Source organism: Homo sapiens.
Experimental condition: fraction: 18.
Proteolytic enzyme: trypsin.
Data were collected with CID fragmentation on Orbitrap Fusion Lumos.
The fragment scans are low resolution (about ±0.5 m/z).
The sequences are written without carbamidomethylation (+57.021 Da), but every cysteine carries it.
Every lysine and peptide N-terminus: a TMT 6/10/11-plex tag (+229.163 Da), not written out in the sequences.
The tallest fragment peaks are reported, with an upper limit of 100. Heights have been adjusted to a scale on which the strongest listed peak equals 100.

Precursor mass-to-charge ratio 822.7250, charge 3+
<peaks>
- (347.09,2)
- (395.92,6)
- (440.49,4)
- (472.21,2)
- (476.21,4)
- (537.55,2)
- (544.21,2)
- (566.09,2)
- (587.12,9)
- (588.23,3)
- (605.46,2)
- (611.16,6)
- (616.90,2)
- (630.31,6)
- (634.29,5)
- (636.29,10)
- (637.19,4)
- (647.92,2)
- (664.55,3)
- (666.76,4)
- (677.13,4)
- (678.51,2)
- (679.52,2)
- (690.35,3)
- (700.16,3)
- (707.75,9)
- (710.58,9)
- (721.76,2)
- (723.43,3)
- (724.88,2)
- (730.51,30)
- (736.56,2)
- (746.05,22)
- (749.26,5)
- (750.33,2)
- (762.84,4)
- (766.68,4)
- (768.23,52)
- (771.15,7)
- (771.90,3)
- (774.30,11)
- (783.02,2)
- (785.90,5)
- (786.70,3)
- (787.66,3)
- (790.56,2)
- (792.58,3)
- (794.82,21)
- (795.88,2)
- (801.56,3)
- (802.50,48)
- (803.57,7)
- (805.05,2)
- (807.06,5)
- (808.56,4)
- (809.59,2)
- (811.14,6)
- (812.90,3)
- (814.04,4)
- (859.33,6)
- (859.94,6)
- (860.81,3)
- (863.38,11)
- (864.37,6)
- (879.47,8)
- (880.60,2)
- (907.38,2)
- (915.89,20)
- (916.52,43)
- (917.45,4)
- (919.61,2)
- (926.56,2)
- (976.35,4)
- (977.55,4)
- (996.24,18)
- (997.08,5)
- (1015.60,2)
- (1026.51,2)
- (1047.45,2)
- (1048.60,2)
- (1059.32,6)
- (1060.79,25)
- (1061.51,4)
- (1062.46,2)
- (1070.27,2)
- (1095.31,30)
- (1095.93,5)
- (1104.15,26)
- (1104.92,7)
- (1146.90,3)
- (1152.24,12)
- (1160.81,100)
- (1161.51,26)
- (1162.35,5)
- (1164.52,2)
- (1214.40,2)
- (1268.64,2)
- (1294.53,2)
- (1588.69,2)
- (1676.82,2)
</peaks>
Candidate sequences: {"GEMSRPGEVCSALNLCESLQ": "99%"}
Modifications: only the fixed ones
Elemental formula: C97[13C]4H169N28[15N]O36S3
Error: -0.8 ppm
Intensity explained: 45%
Bond coverage: 12 of 19
Organism: Homo sapiens
Observed mass: 2465.153 Da
Cleavage: one end was not made by the enzyme
Order taken from the database: G1-S4, P6-V9, C10-S11
Ions assigned: 476.21 y4, 587.12 b9^2+, 634.29 b4, 636.29 y5, 637.19 y5 iso1, 710.58 b11^2+, 746.05 b12^2+, 749.26 y6, 750.33 y6 iso1, 802.50 b13^2+, 863.38 y7, 864.37 y7 iso1, 915.89 b15^2+, 976.35 y8, 996.24 b16^2+, 1047.45 y9, 1060.79 b17^2+, 1095.31 b18-18^2+, 1104.15 b18^2+, 1160.81 b19^2+, 1294.53 y11, 1676.82 y15